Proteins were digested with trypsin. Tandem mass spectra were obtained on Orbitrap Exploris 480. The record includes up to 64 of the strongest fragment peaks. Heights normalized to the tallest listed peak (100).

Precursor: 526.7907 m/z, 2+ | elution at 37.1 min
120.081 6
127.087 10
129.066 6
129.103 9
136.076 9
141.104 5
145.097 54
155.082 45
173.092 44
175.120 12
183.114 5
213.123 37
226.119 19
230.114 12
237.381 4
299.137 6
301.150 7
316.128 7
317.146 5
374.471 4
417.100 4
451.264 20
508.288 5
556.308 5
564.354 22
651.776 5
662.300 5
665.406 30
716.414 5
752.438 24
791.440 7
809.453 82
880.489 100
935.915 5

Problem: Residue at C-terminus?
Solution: R = arginine.

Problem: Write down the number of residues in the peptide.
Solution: Residues: 10.

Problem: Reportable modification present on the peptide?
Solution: Modifications to report: none.

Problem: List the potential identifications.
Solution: ATAGSTIYLR
Match confidence: 0.99

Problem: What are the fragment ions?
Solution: 129.066 is int. AG | 136.076 is Y immonium | 145.097 is a2 | 155.082 is b2-H2O | 173.092 is b2 | 175.120 is y1 | 226.119 is b3-H2O | 230.114 is int. TAG | 301.150 is b4 | 317.146 is int. TAGS | 451.264 is y3 | 564.354 is y4 | 665.406 is y5 | 752.438 is y6 | 791.440 is y7-H2O | 809.453 is y7 | 880.489 is y8